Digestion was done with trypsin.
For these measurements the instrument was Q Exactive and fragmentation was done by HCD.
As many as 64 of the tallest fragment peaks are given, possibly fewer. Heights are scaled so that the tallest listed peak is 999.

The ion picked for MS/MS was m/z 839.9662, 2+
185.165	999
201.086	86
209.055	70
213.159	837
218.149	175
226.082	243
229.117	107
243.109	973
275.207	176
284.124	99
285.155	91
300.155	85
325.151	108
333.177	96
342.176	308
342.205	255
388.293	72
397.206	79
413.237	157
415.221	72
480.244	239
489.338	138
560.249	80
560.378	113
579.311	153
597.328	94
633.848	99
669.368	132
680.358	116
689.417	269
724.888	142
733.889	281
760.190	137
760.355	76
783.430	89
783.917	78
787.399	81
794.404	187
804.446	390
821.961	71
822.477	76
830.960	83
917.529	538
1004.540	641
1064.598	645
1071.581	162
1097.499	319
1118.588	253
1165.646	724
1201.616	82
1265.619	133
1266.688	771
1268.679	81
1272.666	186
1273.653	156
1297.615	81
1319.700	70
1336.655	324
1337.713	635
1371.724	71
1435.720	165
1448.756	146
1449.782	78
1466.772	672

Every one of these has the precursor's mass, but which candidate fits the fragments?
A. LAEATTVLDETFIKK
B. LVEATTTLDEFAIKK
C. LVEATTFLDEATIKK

Option: C; peptide: LVEATTFLDEATIKK.

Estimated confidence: secure
Peak identities:
185.165 → a2
201.086 → int EA
213.159 → b2
229.117 → int VE
275.207 → y2
300.155 → int VEA
342.205 → b3
388.293 → y3
413.237 → b4
415.221 → int EATI
489.338 → y4
560.378 → y5
597.328 → b6-H2O
633.848 → y11++
669.368 → y12++
689.417 → y6
724.888 → y13-H2O++
733.889 → y13++
783.430 → y14++
804.446 → y7
830.960 → prec-H2O++
917.529 → y8
1064.598 → y9
1165.646 → y10
1266.688 → y11
1448.756 → y13-H2O
1466.772 → y13